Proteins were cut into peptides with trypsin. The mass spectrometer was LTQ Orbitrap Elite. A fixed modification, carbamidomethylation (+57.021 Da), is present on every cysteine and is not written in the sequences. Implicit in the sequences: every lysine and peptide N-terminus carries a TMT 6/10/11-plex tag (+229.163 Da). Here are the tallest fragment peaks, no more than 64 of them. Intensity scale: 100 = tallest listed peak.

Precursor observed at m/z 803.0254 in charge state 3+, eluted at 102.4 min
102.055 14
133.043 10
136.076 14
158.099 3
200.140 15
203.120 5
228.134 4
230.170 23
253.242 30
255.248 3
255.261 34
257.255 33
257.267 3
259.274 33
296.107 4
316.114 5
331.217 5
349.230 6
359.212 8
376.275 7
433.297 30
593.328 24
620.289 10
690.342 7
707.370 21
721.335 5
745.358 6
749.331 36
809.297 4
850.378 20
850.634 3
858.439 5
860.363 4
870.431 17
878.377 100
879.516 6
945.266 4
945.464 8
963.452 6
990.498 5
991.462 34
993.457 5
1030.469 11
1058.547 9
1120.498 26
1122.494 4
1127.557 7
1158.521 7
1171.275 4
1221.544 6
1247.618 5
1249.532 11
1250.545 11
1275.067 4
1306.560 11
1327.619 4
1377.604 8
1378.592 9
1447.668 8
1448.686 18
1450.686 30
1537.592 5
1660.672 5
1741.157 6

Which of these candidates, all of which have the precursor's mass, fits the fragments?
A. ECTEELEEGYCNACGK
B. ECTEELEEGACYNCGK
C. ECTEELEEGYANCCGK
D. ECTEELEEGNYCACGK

Best fit: B
b and y ions matched: 12 for A, 16 for B, 12 for C and 12 for D.

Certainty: confident
Fragment ions: [(102.055, "immonium E"), (133.043, "immonium C(cam)"), (136.076, "immonium Y"), (230.170, "intact tag"), (316.114, "int(EEG)"), (331.217, "a1"), (359.212, "b1"), (376.275, "y1"), (433.297, "y2"), (593.328, "y3"), (620.289, "b3"), (690.342, "y4-NH3"), (707.370, "y4"), (721.335, "a4"), (749.331, "b4"), (850.378, "a5"), (860.363, "b5-H2O"), (870.431, "y5"), (878.377, "b5"), (991.462, "b6"), (1030.469, "y6"), (1120.498, "b7"), (1158.521, "y8"), (1221.544, "a8"), (1249.532, "b8"), (1250.545, "b8 M+1"), (1306.560, "b9"), (1377.604, "b10")]